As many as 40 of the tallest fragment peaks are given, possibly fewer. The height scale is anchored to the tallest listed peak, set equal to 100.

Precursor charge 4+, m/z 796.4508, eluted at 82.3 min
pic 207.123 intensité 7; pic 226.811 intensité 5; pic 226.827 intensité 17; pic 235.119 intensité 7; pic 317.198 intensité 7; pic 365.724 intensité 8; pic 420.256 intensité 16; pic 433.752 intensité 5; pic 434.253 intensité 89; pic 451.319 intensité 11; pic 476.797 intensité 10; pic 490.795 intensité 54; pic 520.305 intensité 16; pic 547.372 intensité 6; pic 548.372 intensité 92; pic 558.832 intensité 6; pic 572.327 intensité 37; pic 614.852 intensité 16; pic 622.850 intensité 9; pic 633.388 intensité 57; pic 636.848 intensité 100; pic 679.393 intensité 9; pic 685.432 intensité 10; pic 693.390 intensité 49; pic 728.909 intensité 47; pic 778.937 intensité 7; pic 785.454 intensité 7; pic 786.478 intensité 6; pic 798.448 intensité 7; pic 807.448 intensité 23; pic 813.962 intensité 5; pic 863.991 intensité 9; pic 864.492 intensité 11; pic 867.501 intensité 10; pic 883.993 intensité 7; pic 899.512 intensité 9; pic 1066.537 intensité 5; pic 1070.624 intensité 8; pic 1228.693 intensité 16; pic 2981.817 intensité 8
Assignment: (+304.21)-NTLPHLYELALGGTAVGTGLNTHPK(+304.21)
Est. probability: 0.99
Chemical formula: C131[13C]14H234N34[15N]4O41 | Calculated mass: 3181.7745 Da | Error: -0.1 ppm | Bonds covered: 16 of 24 | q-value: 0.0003 | Organism: Bdellovibrio bacteriovorus | Observed mass: 3181.774 Da
Fragment annotation:
207.123: internal PH-CO
235.119: internal PH
434.253: b5++
451.319: y1
490.795: b6++
520.305: b2
548.372: y2
572.327: b7++
614.852: y9++
633.388: b3
636.848: b8++
685.432: y3
693.390: b9++
728.909: b10++
778.937: y13++
785.454: b11++
786.478: y4
798.448: y14-H2O++
807.448: y14++
813.962: b12++
863.991: y15++
864.492: y15++ M+1
867.501: b5
883.993: b14-H2O++
899.512: y16++
1070.624: y7
1228.693: y9

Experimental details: The sample comes from Bdellovibrio bacteriovorus HD100. Sample details: strain: HD100 and K-12 MG1655; material: cell pellet; genotype: wild type; medium: Ca/HEPES buffer. The digestion used trypsin. Acquisition instrument: Orbitrap Fusion Lumos.